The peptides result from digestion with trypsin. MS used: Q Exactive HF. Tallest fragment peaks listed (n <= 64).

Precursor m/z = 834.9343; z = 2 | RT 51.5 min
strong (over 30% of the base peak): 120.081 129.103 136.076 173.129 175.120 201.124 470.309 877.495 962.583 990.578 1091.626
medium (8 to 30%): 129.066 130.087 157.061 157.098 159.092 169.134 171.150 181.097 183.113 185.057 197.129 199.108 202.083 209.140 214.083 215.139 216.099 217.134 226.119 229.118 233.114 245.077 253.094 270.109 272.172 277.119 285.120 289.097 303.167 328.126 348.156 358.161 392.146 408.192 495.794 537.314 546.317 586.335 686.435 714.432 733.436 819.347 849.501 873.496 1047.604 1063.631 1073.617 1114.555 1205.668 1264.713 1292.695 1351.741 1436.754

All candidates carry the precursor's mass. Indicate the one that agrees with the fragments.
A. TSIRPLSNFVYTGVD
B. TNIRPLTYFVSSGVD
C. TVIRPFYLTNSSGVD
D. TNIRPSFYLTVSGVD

TVIRPFYLTNSSGVD, listed as C.

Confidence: confident
Interpreted peaks: 129.103 -> GV-28 internal, 173.129 -> a2, 990.578 -> b8, 877.495 -> b7, 136.076 -> immonium Y, 470.309 -> b4, 120.081 -> immonium F, 962.583 -> a8, 1091.626 -> b9, 201.124 -> b2, 714.432 -> b6, 849.501 -> a7, 1205.668 -> b10, 233.114 -> y2, 216.099 -> TN internal, 1264.713 -> a11, 1073.617 -> b9-18, 1063.631 -> a9, 202.083 -> NS internal, 546.317 -> b9(2+), 197.129 -> LT-18 internal, 1436.754 -> b13, 537.314 -> b9-18(2+), 495.794 -> b8(2+), 157.098 -> GV internal, 686.435 -> a6, 408.192 -> PFY internal, 1292.695 -> b11, 183.113 -> b2-18, 215.139 -> LT internal